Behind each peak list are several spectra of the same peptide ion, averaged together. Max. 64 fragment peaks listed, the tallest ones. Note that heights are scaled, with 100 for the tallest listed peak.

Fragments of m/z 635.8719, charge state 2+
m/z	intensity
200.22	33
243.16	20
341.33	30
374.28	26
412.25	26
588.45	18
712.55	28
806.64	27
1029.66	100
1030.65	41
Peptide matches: {"KLVEELANLNK": "90%"}
PTMs: none; Elemental formula: C56H99N15O18; Theoretical neutral mass: 1269.7293 Da; Explained intensity: 70%; Residues whose order the peaks leave open: K1-L2, E4-L6, A7-N8, L9-K11
Marked peaks:
y2-H2O: 243.16
b3: 341.33
y3: 374.28
b6: 712.55
y9: 1029.66
y9 isotope: 1030.65

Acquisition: This sample is of Zea mays origin. Fragmentation | HCD. The fragment scans are low resolution (about ±0.5 m/z).